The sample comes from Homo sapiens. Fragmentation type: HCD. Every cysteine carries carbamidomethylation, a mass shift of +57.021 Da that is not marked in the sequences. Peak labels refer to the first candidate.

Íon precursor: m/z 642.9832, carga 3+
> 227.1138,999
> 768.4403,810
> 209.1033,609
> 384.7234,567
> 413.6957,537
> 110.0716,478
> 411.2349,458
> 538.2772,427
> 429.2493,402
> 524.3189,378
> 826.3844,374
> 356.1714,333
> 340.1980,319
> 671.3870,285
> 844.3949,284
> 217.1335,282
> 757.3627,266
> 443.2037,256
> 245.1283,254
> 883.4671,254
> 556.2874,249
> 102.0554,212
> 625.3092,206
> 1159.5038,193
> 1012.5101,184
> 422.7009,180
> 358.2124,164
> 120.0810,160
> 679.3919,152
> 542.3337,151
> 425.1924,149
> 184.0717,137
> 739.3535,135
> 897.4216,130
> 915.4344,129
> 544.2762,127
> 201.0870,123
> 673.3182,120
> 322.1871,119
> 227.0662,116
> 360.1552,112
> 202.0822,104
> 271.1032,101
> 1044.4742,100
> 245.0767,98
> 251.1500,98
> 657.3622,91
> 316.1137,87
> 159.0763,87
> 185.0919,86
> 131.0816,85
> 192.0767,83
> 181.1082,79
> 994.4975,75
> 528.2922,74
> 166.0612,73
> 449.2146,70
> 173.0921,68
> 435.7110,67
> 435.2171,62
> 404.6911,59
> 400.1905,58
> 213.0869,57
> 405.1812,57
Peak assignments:
y2: 227.1138
y7: 768.4403
b2: 209.1033
y7++: 384.7234
b8-H2O++: 413.6957
imm(H): 110.0716
y4: 411.2349
b5-H2O: 538.2772
internal-PFIA: 429.2493
y5: 524.3189
b8-H2O: 826.3844
b3: 356.1714
y3: 340.1980
y6: 671.3870
b8: 844.3949
internal-PF-CO: 217.1335
b7: 757.3627
b4: 443.2037
internal-PF: 245.1283
y8: 883.4671
b5: 556.2874
imm(E): 102.0554
b6-H2O: 625.3092
b11: 1159.5038
y9: 1012.5101
b8++: 422.7009
internal-PFI: 358.2124
imm(F): 120.0810
internal-PFIAIH: 679.3919
internal-PFIAI: 542.3337
b4-H2O: 425.1924
internal-SN-H2O: 184.0717
b7-H2O: 739.3535
b9-H2O: 897.4216
b9: 915.4344
internal-AE: 201.0870
y3-H2O: 322.1871
internal-ED-H2O: 227.0662
internal-DPF: 360.1552
internal-SN: 202.0822
b10: 1044.4742
internal-ED: 245.0767
internal-IH: 251.1500
internal-AED: 316.1137
internal-SA: 159.0763
internal-DP-CO: 185.0919
internal-SA-CO: 131.0816
a2: 181.1082
y9-H2O: 994.4975
a5: 528.2922
b9-H2O++: 449.2146
internal-AE-CO: 173.0921
internal-DP: 213.0869
Peptide call: AHFSISNSAEDPFIAIHA
Assignment confidence: 99%
Calculated monoisotopic mass: 1925.9272 Da; Precursor error: +0.3 ppm; Bonds covered: 14 of 17; Observed mass: 1925.928 Da